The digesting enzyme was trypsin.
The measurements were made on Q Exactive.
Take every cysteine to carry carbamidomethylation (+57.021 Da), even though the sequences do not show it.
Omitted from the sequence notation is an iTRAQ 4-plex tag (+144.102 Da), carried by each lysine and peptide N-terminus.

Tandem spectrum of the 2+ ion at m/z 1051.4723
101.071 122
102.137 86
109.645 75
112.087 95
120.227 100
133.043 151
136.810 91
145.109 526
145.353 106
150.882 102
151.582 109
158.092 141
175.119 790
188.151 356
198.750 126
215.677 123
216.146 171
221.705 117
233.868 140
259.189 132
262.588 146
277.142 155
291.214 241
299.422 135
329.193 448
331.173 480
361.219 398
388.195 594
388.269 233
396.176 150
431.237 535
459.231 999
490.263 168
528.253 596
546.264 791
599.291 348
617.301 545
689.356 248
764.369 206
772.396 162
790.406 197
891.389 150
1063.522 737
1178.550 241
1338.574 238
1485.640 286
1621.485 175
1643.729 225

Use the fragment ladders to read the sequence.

The neutral mass of the precursor (m/z 1051.4723, 2+) is 2100.930 Da.

In the y series, reading runs from the C-terminus and begins at water plus a proton (19.018):
y1 175.119: +156.101 = R
y3 361.219: +186.100 = a mass that would fit S + V
y4 490.263: +129.044 = E
y6 689.356: +199.093 = a mass that would fit A + Q
y7 790.406: +101.050 = T
y9 1063.522: +273.116 = a mass that would fit C(+57.02) + L/I, or S + W
y10 1178.550: +115.028 = D
y11 1338.574: +160.024 = C(+57.02)
y12 1485.640: +147.066 = F
y14 1643.729: +158.089 = a mass that would fit A + S, or G + T
Whole peptide (MH+) minus the last y ion: 458.21 = a gap of unknown composition

In the b series, reading runs from the N-terminus and begins at a proton (1.007):
b1 216.146: +215.139 = A with the terminal +144.10
b2 331.173: +115.027 = D
b3 388.195: +57.022 = G
b4 459.231: +71.036 = A
b5 546.264: +87.033 = S
b6 617.301: +71.037 = A
b7 764.369: +147.068 = F

Together the steps give ADGASAFCD(273.116 Da)T(199.093 Da)E(186.100 Da)R, with each open stretch written as its mass.

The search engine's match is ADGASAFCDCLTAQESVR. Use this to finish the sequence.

273.116 Da is C(cam)L, whose residues add up to 273.115.
199.093 Da is AQ, whose residues add up to 199.096.
186.100 Da is SV, whose residues add up to 186.100.
Peptide mass: 2100.933 Da (calculated).

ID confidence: 99%
Annotation: [(101.071, "imm Q"), (112.087, "imm R-NH3"), (133.043, "imm C(cam)"), (145.109, "cleaved tag"), (158.092, "y1-NH3"), (175.119, "y1"), (188.151, "a1"), (216.146, "b1"), (331.173, "b2"), (361.219, "y3"), (388.195, "b3"), (431.237, "a4"), (459.231, "b4"), (490.263, "y4"), (528.253, "b5-H2O"), (546.264, "b5"), (599.291, "b6-H2O"), (617.301, "b6"), (689.356, "y6"), (764.369, "b7"), (772.396, "y7-H2O"), (790.406, "y7"), (1063.522, "y9"), (1178.550, "y10"), (1338.574, "y11"), (1485.640, "y12"), (1643.729, "y14")]